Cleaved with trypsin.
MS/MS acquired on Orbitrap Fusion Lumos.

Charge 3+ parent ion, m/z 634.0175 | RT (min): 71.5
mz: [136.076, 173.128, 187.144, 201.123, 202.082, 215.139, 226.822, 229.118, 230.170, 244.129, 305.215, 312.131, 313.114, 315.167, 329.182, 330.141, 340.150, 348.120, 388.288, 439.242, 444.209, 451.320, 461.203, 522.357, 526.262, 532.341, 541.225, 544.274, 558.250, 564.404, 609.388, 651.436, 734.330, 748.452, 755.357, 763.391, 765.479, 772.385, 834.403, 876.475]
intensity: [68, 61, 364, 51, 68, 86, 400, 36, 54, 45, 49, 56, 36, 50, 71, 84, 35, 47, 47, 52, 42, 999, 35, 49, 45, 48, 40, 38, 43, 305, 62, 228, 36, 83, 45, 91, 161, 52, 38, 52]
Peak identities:
451.32: y1 +K[+304.2071]
564.40: y2 +L
651.44: y3 +S
765.48: y4 +N
215.14: b2 +TI
329.18: b3 +N
544.27: b5 +SQ
772.39: b7 +LD
748.45: y4-NH3
526.26: b5-H2O
755.36: b7-NH3
187.14: a2
173.13: internal SL-CO
201.12: internal SL
202.08: internal NS
229.12: internal LD
312.13: internal NSQ-H2O
315.17: internal INS
330.14: internal NSQ
444.21: internal SQLD
136.08: immonium Y
305.22: whole tag
Candidate: TINSQLDYSLNSLK[+304.2071]
Probability: 99%
Close rivals: none in contention
Mods: a TMTpro tag on K14
Chemical formula: C77[13C]7H139N19[15N]2O28
Share of listed intensity explained: 71%
Backbone bonds with an ion: 8 of 13
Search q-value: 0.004